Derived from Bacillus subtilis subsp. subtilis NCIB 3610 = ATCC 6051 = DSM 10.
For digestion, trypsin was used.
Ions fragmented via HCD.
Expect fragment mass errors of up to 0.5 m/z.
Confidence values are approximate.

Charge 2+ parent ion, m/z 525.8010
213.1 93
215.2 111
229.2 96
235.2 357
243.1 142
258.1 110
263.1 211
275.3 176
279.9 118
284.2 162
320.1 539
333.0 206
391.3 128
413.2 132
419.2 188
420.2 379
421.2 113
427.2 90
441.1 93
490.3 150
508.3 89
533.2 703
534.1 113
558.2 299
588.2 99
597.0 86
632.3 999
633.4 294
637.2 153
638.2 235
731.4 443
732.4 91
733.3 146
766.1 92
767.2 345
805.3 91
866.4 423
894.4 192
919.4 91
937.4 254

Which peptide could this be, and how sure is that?
GVYVVISTGR
Certainty: 0.99

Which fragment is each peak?
320.1 → b3
419.2 → b4
420.2 → y4
421.2 → y4 isotope
533.2 → y5
534.1 → y5 isotope
632.3 → y6
633.4 → y6 isotope
731.4 → y7
732.4 → y7 isotope
894.4 → y8

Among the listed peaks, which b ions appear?
b3 and b4.